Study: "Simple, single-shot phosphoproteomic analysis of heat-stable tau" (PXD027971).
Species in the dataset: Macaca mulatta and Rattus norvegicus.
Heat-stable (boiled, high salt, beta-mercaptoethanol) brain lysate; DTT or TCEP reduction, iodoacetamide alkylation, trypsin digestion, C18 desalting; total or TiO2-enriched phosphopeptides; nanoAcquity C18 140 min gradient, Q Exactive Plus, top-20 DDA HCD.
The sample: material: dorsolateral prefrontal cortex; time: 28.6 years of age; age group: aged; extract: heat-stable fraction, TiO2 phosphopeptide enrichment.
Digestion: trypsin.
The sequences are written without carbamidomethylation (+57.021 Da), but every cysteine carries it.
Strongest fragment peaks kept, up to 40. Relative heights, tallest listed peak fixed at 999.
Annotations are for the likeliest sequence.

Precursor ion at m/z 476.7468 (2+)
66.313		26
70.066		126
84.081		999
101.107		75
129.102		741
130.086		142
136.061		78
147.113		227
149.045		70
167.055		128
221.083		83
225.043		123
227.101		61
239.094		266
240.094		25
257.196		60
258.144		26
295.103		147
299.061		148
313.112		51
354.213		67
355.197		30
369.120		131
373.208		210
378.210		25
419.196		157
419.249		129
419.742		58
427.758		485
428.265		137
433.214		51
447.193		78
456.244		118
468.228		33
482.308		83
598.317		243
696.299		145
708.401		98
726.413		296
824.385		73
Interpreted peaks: 147.113 y1, 373.208 y3, 696.299 y6, 824.385 y7, 257.196 b2, 129.102 y1-H2O, 130.086 y1-NH3, 258.144 y2-H2O, 355.197 y3-H2O, 456.244 y4-H3PO4, 598.317 y6-H3PO4, 726.413 y7-H3PO4, 482.308 b5-H3PO4, 708.401 b7-H3PO4, 101.107 a1, 427.758 p-H3PO4^2, 468.228 p-NH3^2, 70.066 imm(P), 84.081 imm(K-NH3)
Call: KKAAT(+79.97)PEK [firm, 99%]
Theoretical neutral mass: 951.4790 Da
Precursor error: -0.0 ppm
Matched intensity: 67%
Order not fixed by the main ion series: A3-T5, P6-E7